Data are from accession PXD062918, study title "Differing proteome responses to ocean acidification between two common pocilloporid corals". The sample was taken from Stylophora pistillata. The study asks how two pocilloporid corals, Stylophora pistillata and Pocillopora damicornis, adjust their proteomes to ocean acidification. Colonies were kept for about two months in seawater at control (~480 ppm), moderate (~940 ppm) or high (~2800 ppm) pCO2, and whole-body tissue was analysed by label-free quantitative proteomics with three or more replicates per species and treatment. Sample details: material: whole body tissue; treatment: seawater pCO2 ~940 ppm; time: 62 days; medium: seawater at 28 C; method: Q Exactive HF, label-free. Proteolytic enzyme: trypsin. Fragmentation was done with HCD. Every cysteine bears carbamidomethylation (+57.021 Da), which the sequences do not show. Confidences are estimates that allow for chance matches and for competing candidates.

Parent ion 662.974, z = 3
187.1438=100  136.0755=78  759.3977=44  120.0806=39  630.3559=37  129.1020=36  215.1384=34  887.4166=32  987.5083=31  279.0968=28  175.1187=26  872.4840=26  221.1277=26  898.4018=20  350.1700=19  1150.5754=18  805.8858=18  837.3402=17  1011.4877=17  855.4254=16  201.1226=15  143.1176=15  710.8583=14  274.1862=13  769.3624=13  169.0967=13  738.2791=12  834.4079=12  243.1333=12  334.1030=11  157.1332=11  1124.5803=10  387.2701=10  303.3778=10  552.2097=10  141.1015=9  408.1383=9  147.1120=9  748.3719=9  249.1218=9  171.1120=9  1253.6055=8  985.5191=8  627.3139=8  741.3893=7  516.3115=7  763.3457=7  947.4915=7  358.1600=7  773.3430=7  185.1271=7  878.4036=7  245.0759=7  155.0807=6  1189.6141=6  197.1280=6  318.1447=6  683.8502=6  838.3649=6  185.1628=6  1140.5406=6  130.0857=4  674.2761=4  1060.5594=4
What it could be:
1) ADM(ox)FAEGVYDLENEIVR (prob. 99%)
Modifications: oxidation on M3
Molecular formula: C86H131N21O31S
Bonds covered: 12 of 16
Protein match: Hematopoietic prostaglandin D synthase (HPGDS, A0A2B4RIR6)
Protein positions: 95-111
Species: Stylophora pistillata
Measured neutral mass: 1985.900 Da
Stretches of unproven order: A1-M3, F4-A5, E6-G7
Peaks accounted for:
* 136.0755 = Y immonium
* 759.3977 = y6+
* 120.0806 = F immonium
* 630.3559 = y5+
* 987.5083 = y8+
* 175.1187 = y1+
* 872.4840 = y7+
* 1150.5754 = y9+
* 837.3402 = b8+
* 274.1862 = y2+
* 738.2791 = b7+
* 334.1030 = b3+
* 387.2701 = y3+
* 552.2097 = b5+
* 741.3893 = y6-H2O+
* 516.3115 = y4+
* 358.1600 = internal DLE
* 773.3430 = b8-CH4SO+
* 674.2761 = b7-CH4SO+
Likely also present: TLYDELELIEGM(ox)KFDR, charge 3, m/z 663.33; its peaks: b2+ 215.1384, y6+ 769.3624, y7+ 898.4018, y8+ 1011.4877, y9+ 1124.5803